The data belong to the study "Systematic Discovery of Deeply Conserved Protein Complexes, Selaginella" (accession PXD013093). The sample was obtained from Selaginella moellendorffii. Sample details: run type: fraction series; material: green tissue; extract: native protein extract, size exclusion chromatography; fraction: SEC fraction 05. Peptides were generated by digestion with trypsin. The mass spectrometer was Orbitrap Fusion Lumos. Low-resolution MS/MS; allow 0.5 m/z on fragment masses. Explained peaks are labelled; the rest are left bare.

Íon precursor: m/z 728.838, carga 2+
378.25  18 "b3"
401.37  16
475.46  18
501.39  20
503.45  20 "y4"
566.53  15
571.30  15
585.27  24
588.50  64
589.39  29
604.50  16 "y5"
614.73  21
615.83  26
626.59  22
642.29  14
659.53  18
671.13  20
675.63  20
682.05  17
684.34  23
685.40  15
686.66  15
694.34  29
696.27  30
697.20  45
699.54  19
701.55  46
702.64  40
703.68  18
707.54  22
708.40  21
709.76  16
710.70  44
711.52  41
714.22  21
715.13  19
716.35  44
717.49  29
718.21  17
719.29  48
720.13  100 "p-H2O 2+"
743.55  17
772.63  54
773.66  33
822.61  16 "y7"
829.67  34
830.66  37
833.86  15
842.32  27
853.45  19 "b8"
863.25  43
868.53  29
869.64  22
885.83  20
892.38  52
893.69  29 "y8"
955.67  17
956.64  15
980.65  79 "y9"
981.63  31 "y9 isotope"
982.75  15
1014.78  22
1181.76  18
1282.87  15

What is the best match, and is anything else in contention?
DFDVSAM(ox)ATNLTR [firm]

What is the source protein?
SIT4 phosphatase-associated family protein (SELMODRAFT_269871, D8T8I5), residues 516 to 528; the same sequence is also encoded elsewhere (other genes: 1).

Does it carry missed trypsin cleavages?
It has none.

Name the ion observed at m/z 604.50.
The m/z 604.50 peak is y5, meaning the last 5 residues (TNLTR), charge 1+.

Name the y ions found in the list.
y4, y5, y7, y8 and y9.